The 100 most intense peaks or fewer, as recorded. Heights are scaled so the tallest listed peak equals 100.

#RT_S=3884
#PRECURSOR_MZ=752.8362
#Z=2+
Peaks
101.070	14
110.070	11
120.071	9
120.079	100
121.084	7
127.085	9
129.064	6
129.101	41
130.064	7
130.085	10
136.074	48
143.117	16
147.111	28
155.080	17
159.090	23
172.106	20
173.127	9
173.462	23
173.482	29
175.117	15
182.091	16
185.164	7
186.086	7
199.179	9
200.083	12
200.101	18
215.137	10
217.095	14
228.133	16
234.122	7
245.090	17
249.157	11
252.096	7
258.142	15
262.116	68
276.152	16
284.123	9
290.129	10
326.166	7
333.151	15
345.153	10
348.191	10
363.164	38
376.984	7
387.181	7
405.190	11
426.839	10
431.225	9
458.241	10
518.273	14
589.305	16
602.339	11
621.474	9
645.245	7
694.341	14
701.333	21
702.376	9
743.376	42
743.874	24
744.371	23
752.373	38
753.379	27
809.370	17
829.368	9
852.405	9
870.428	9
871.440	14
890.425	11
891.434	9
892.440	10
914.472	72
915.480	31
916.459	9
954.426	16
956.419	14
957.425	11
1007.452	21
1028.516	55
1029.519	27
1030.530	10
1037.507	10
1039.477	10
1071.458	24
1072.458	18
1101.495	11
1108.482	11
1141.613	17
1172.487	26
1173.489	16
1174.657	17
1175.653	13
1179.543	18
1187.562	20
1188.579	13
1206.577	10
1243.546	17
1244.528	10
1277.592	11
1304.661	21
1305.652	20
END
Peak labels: 120.08 = immonium F | 121.08 = immonium F M+1 | 129.10 = y1-H2O | 130.09 = y1-NH3 | 147.11 = y1 | 234.12 = a2 | 245.09 = b2-NH3 | 258.14 = y2-H2O | 262.12 = b2 | 276.15 = y2 | 333.15 = b3 | 405.19 = y7(2+) | 589.31 = y5-H2O | 694.34 = y6 | 809.37 = y7 | 956.42 = y8 | 957.43 = y8 M+1 | 1071.46 = y9 | 1072.46 = y9 M+1 | 1172.49 = y10 | 1173.49 = y10 M+1 | 1179.54 = y11-CH4SO | 1243.55 = y11
Proposed sequence: FNATDFDSM[+15.9949]LAEK
Confidence: 99%
Alternative assignments: none in contention
Molecular formula: C65H97N15O24S; Calculated mass: 1503.6552 Da; Precursor error: +1.8 ppm; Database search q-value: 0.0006; Precursor neutral mass: 1503.658 Da

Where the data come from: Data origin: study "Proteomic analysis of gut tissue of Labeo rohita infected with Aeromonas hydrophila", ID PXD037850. The sample originates from Labeo rohita. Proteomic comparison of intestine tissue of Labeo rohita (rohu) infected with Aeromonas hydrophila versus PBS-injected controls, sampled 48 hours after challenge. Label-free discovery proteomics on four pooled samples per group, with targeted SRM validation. The sample: material: intestine tissue; treatment: vehicle (PBS injection); time: 48 hours post infection. Proteolytic enzyme: trypsin. Peptides were fragmented with HCD and the spectra were recorded on Orbitrap Fusion.